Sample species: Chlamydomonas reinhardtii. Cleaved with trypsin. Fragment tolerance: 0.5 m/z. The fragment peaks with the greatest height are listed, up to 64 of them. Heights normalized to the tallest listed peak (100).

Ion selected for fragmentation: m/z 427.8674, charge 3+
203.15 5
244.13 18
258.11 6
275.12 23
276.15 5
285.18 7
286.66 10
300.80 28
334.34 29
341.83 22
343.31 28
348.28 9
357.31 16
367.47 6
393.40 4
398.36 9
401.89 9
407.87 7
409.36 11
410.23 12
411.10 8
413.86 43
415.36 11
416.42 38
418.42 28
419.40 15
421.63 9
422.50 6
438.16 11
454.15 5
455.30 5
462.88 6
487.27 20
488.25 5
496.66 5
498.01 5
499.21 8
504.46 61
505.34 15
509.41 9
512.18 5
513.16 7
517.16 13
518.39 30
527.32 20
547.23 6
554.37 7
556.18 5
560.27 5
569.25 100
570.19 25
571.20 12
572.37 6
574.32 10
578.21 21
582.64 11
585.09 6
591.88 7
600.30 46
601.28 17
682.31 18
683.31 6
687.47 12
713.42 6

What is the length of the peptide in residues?
Residues: 10.

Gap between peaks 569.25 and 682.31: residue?
Spacing 113.06 -> leucine or isoleucine (L/I), residue mass 113.08.

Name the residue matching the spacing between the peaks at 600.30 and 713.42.
The spacing comes out at 113.12. That corresponds to leucine or isoleucine (L/I), residue mass 113.08.

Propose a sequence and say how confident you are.
HHPDLIMC(cam)MK
ID confidence: 99%
Alternatives: none

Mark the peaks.
244.13 -> b4^2, 275.12 -> b2, 300.80 -> b5^2, 341.83 -> y5^2, 357.31 -> b6^2, 398.36 -> y6^2, 413.86 -> b7-H2O^2, 438.16 -> y3, 487.27 -> b4, 488.25 -> b4+i, 504.46 -> y8^2, 569.25 -> y4, 570.19 -> y4+i, 600.30 -> b5, 601.28 -> b5+i, 682.31 -> y5, 683.31 -> y5+i, 713.42 -> b6

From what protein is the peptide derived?
PHD finger-like domain-containing protein 5A (CHLRE_05g234648v5, A8JDZ8), residues 4 to 13.